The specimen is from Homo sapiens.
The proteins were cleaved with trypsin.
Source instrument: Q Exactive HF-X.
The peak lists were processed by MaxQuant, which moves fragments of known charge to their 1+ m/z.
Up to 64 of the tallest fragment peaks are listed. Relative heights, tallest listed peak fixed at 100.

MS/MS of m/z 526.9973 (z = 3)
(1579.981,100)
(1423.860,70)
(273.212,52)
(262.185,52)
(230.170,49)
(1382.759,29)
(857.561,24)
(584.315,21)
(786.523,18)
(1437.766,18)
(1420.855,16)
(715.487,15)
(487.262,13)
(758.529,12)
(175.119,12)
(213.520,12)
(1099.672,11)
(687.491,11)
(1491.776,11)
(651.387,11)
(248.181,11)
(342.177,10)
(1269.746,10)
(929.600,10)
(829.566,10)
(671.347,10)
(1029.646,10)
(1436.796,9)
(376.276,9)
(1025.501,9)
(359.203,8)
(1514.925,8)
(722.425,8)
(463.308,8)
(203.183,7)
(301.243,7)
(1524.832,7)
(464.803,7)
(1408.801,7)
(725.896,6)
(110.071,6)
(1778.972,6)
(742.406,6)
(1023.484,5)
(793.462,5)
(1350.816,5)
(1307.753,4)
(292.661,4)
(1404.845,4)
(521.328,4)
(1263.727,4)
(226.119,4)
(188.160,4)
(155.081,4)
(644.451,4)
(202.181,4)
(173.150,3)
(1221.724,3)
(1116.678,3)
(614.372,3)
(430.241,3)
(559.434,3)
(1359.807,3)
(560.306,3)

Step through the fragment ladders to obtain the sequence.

A neutral mass of 1577.970 Da follows from the precursor at m/z 526.9973 with charge 3+.

The y ladder begins at 19.018 (water plus a proton) and is read from the C-terminus:
y1 376.276: +357.258 = K(+229.16)
y2 463.308: +87.032 = S
y4 651.387: +188.079 = maybe G + M, or S + T; order not shown
y5 722.425: +71.038 = A
y6 793.462: +71.037 = A
From the final y ion to the full peptide (MH+): 785.52 = a gap, not read here

b series read N-terminus first; origin at a proton (1.007):
b2 644.451: +643.444 = maybe G + K(+229.16), after taking off the terminal +229.16; order not shown
b3 715.487: +71.036 = A
b4 786.523: +71.036 = A
b5 857.561: +71.038 = A
b7 1029.646: +172.085 = maybe A + T; order not shown
b8 1116.678: +87.032 = S
Gap from the last b ion to MH+ - H2O: 444.29 = maybe K(+229.16) + S; order not shown

From b 1029.646, y 651.387 and the neutral mass: 101.05 = T

From these steps alone: <643.444>AAAATSSK[TMT6plex].

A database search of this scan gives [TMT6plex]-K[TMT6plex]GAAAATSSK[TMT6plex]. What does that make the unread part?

643.444: [TMT6plex]-K[TMT6plex]G, 643.442 by calculation
The whole peptide comes to 1577.971 Da, against 1577.970 measured.

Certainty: 99%
Identified fragments: 376.276 [y(1)], 463.308 [y(2)], 651.387 [y(4)], 722.425 [y(5)], 793.462 [y(6)], 644.451 [b(2)], 715.487 [b(3)], 786.523 [b(4)], 857.561 [b(5)], 464.803 [b(6)²⁺], 1029.646 [b(7)], 1116.678 [b(8)], 559.434 [a(1)], 687.491 [a(3)], 758.529 [a(4)], 829.566 [a(5)], 230.170 [tag ion]